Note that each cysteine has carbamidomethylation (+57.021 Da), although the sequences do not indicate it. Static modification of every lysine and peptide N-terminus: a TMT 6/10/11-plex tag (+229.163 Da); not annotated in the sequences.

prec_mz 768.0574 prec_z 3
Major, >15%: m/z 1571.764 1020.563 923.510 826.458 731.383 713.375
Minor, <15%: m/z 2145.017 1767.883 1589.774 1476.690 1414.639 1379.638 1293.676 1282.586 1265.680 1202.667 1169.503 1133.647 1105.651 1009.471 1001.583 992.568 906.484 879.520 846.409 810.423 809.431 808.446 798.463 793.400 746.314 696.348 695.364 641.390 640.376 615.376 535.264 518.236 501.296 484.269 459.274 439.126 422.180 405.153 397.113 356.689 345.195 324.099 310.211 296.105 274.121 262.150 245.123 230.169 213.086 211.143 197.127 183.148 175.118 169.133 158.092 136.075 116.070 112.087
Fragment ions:
713.375 → b4
731.383 → y6
923.510 → b6
1020.563 → b7
1571.764 → b11
826.458 → b5
1105.651 → a8
1133.647 → b8
1169.503 → y9
696.348 → b4-NH3
1476.690 → y12
175.118 → y1
809.431 → b5-NH3
1293.676 → b9
535.264 → y4
136.075 → imm. Y
746.314 → internal PPICYD
1265.680 → a9
695.364 → b4-H2O
846.409 → y7
169.133 → internal PV-CO
1009.471 → y8
197.127 → internal PV
439.126 → internal CYD
1379.638 → y11
422.180 → y3
405.153 → y3-NH3
296.105 → internal CY-CO
345.195 → b1
501.296 → b2
262.150 → y2
906.484 → b6-NH3
183.148 → internal LP-CO
798.463 → a5
230.169 → tag ion
484.269 → b2-NH3
1589.774 → y13
992.568 → a7
274.121 → internal IC
245.123 → y2-NH3
158.092 → y1-NH3
112.087 → imm. R-NH3
1282.586 → y10
518.236 → y4-NH3
211.143 → internal LP
310.211 → internal PVL
1767.883 → b13
213.086 → internal PD
324.099 → internal CY
808.446 → b5-H2O
Possible identities:
1) DRPDLPPICYDPVLCSR 0.99
PTMs: only the fixed ones | Precursor error: +2.4 ppm | Cleavages seen: 14 of 16 | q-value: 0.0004 | From protein: Protein transport protein SEC23 (NEMVEDRAFT_v1g187740, A7SB00) | Location: 47-63 | Organism: Nematostella vectensis | Order not fixed by the main ion series: P3-D4, P12-V13

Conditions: The sample under study is from Nematostella vectensis. Digestion was done with trypsin. The peptides were measured on Q Exactive.